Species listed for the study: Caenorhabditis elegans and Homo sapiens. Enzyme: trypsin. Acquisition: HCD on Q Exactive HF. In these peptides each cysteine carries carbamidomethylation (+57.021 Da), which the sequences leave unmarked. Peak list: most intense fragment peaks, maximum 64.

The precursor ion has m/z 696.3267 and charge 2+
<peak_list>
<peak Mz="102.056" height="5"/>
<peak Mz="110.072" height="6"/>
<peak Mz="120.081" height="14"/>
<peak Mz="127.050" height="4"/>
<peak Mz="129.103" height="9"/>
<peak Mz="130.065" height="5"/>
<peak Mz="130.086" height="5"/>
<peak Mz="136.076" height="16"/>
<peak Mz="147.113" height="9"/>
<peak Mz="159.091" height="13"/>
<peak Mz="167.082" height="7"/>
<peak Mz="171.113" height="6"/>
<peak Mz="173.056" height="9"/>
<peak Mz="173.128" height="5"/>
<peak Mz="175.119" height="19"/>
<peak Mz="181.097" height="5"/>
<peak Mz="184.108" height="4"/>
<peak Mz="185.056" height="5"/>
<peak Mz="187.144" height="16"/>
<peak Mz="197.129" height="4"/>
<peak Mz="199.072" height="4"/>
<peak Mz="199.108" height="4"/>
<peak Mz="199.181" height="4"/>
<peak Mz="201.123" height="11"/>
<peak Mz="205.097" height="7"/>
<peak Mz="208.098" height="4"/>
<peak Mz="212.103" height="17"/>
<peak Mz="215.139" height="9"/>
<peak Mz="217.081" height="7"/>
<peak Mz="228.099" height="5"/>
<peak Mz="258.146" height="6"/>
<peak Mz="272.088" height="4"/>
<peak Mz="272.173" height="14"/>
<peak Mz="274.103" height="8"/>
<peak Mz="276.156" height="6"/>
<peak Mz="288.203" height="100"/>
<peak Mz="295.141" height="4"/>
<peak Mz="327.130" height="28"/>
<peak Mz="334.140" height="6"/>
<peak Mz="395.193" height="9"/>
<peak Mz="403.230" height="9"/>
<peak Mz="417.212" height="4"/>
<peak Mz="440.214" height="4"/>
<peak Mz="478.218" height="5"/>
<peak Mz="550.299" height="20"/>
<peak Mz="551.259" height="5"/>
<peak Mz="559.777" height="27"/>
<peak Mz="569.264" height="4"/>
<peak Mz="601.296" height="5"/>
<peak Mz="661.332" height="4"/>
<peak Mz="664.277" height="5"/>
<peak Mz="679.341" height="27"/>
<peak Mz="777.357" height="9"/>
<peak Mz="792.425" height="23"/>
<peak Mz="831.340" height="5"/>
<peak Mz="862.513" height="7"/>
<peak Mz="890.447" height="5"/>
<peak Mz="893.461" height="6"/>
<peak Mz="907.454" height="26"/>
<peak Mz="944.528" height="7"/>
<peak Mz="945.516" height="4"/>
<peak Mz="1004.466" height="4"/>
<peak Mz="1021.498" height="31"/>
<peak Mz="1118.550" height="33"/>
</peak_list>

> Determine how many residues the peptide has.
Residues: 12.

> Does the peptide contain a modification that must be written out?
The answer is no.

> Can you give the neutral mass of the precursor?
1390.639 Da, found by subtracting 1.00728 from the m/z and multiplying the difference by 2.

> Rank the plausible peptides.
GDTPNDLEFDLR (prob. 99%)

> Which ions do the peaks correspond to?
175.119 = y1; 288.203 = y2; 403.230 = y3; 550.299 = y4; 679.341 = y5; 792.425 = y6; 907.454 = y7; 1021.498 = y8; 1118.550 = y9; 559.777 = y9²⁺; 173.056 = b2; 274.103 = b3; 661.332 = y5-H2O; 1004.466 = y8-NH3; 551.259 = y9-NH3²⁺; 601.296 = y10-H2O²⁺; 171.113 = int TP-CO; 181.097 = int TP-H2O; 184.108 = int PN-CO; 199.072 = int DT-H2O; 199.108 = int TP; 212.103 = int PN; 217.081 = int DT; 327.130 = int PND; 440.214 = int PNDL; 102.056 = immonium E; 120.081 = immonium F

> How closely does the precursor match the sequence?
The theoretical value, m/z 696.3255, yields a relative error of +1.7 ppm.